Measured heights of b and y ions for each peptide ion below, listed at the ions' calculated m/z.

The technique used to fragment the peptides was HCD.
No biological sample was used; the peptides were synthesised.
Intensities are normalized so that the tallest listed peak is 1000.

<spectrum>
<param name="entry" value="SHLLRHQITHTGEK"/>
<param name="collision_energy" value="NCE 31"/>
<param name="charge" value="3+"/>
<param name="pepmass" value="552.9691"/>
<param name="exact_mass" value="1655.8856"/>
<mz>147.113 167.092 225.098 333.177 338.182 434.225 436.746 493.288 525.770 571.283 603.821 660.363 662.865 672.331 691.376 716.905 755.897 785.415 785.434</mz>
<intensity>185 46 544 68 150 90 107 92 50 60 74 531 42 121 62 1000 208 51 51</intensity>
<assignment>"y1" "y3^2" "b2" "y3" "b3" "y4" "b7^2" "b8^2" "y9^2" "y5" "y10^2" "y11^2" "b11^2" "y6" "b12^2" "y12^2" "b13^2" "y7" "y13^2"</assignment>
</spectrum>

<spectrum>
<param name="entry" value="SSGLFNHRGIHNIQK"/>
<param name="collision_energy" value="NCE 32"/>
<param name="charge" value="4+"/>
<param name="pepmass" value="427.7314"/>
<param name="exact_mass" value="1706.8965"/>
<mz>147.113 175.071 232.093 275.171 320.182 388.255 402.876 405.235 406.227 440.890 455.250 483.286 492.944 502.298 511.951 521.271 535.281 540.962 551.815 603.810 608.837 639.357 660.831 682.371 738.913 767.423 809.463 965.564</mz>
<intensity>578 440 36 212 79 84 44 86 128 42 562 69 193 210 560 77 161 192 288 388 577 182 186 1000 100 70 55 21</intensity>
<assignment>"y1" "b2" "b3" "y2" "y5^2" "y3" "b11^3" "y7^2" "y10^3" "b12^3" "y11^3" "y8^2" "y12^3" "y4" "y13^3" "b14^3" "b10^2" "y14^3" "y9^2" "b11^2" "y10^2" "y5" "b12^2" "y11^2" "y12^2" "y13^2" "y7" "y8"</assignment>
</spectrum>

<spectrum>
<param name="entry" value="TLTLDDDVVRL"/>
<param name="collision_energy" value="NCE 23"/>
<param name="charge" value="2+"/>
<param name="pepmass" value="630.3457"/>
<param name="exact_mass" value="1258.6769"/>
<mz>132.102 215.139 288.203 316.187 387.271 429.271 472.756 486.340 523.280 544.298 564.798 579.822 601.367 659.325 716.394 774.352 831.421 873.420 944.505 972.488 1045.552 1128.589 1158.636</mz>
<intensity>5 845 143 309 86 46 20 49 360 50 110 46 67 15 151 13 519 13 345 13 1000 3 7</intensity>
<assignment>"y1" "b2" "y2" "b3" "y3" "b4" "y8^2" "y4" "y9^2" "b5" "b10^2" "y10^2" "y5" "b6" "y6" "b7" "y7" "b8" "y8" "b9" "y9" "b10" "y10"</assignment>
</spectrum>

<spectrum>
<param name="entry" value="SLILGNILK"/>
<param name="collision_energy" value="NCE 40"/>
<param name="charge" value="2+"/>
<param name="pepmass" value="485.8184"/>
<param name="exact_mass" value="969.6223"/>
<mz>147.113 201.123 244.166 260.197 314.207 329.218 373.281 487.324 544.345 657.429 770.513</mz>
<intensity>264 1000 12 421 151 12 126 60 668 822 413</intensity>
<assignment>"y1" "b2" "y4^2" "y2" "b3" "y6^2" "y3" "y4" "y5" "y6" "y7"</assignment>
</spectrum>

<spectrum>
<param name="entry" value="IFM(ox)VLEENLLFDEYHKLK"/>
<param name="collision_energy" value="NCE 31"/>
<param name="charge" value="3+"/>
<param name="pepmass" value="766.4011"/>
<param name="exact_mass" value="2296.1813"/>
<mz>147.113 260.197 261.160 388.292 408.195 466.745 507.264 525.351 540.280 596.822 620.348 653.364 688.414 710.385 749.390 774.906 817.457 839.428 878.433 895.970 932.484 945.504 992.476 1019.022 1079.552 1092.556 1105.560 1192.636 1218.644 1305.720 1419.763 1548.806 1677.848</mz>
<intensity>164 258 548 241 694 27 237 217 145 78 97 89 192 107 88 230 248 472 95 862 427 711 159 504 1000 130 120 592 100 136 110 67 23</intensity>
<assignment>"y1" "y2" "b2" "y3" "b3" "y7^2" "b4" "y4" "y8^2" "y9^2" "b5" "y10^2" "y5" "y11^2" "b6" "y12^2" "y6" "y13^2" "b7" "y14^2" "y7" "y15^2" "b8" "y16^2" "y8" "y17^2" "b9" "y9" "b10" "y10" "y11" "y12" "y13"</assignment>
</spectrum>

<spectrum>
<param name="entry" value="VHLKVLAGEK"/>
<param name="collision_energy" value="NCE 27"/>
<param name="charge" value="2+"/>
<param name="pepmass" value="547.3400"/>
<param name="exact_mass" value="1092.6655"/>
<mz>147.113 237.135 276.155 333.177 350.219 404.214 429.276 474.287 478.314 497.806 517.298 577.382 616.366 690.466 744.461 761.503 818.525 857.545 947.567 994.604</mz>
<intensity>122 927 20 69 354 81 12 57 38 994 87 51 172 44 406 45 17 1000 89 12</intensity>
<assignment>"y1" "b2" "y2" "y3" "b3" "y4" "y8^2" "b9^2" "b4" "y9^2" "y5" "b5" "y6" "b6" "y7" "b7" "b8" "y8" "b9" "y9"</assignment>
</spectrum>

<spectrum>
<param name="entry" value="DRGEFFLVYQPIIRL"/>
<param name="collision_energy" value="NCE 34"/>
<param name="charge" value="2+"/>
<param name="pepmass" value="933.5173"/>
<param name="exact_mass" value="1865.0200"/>
<mz>132.102 272.135 433.214 458.199 611.424 739.482 865.420 867.970 876.004 902.546 964.489 1001.614 1114.698 1127.552 1255.611 1261.767 1408.835 1578.832 1594.899</mz>
<intensity>69 116 102 214 258 96 156 319 1000 326 307 335 238 191 411 137 138 112 161</intensity>
<assignment>"y1" "b2" "b7^2" "b4" "y5" "y6" "b7" "b14^2" "y14^2" "y7" "b8" "y8" "y9" "b9" "b10" "y10" "y11" "b13" "y13"</assignment>
</spectrum>

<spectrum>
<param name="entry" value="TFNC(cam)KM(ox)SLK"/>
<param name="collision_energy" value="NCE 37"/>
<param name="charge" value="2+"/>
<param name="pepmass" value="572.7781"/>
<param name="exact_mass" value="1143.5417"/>
<mz>147.113 249.123 260.197 347.229 363.166 391.699 448.720 494.264 522.254 523.197 622.359 651.292 782.390 885.359 896.433</mz>
<intensity>1000 747 230 402 191 328 518 472 412 158 428 124 573 105 927</intensity>
<assignment>"y1" "b2" "y2" "y3" "b3" "y6^2" "y7^2" "y4" "y8^2" "b4" "y5" "b5" "y6" "b7" "y7"</assignment>
</spectrum>

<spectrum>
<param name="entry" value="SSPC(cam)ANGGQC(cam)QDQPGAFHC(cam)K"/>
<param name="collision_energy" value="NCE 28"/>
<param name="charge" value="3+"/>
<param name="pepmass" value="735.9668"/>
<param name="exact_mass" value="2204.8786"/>
<mz>147.113 175.071 307.143 408.695 432.155 444.202 472.724 503.192 591.271 674.282 719.329 795.333 816.382 852.354 887.873 944.441 967.888 1016.415 1059.468</mz>
<intensity>89 305 142 536 39 131 101 94 164 103 128 167 1000 277 402 52 305 771 113</intensity>
<assignment>"y1" "b2" "y2" "y7^2" "b4" "y3" "y8^2" "b5" "y4" "y11^2" "y6" "y14^2" "y7" "y15^2" "y16^2" "y8" "y17^2" "y18^2" "y9"</assignment>
</spectrum>

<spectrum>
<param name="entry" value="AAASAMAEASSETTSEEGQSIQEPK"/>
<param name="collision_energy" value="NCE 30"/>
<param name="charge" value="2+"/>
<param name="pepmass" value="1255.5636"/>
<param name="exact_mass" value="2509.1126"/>
<mz>244.166 372.188 501.267 503.228 701.383 703.308 774.345 886.463 1015.505 1231.580 1332.628 1433.675</mz>
<intensity>1000 408 415 303 469 449 241 786 283 796 288 782</intensity>
<assignment>"y2" "b5" "y4" "b6" "y6" "b8" "b9" "y8" "y9" "y11" "y12" "y13"</assignment>
</spectrum>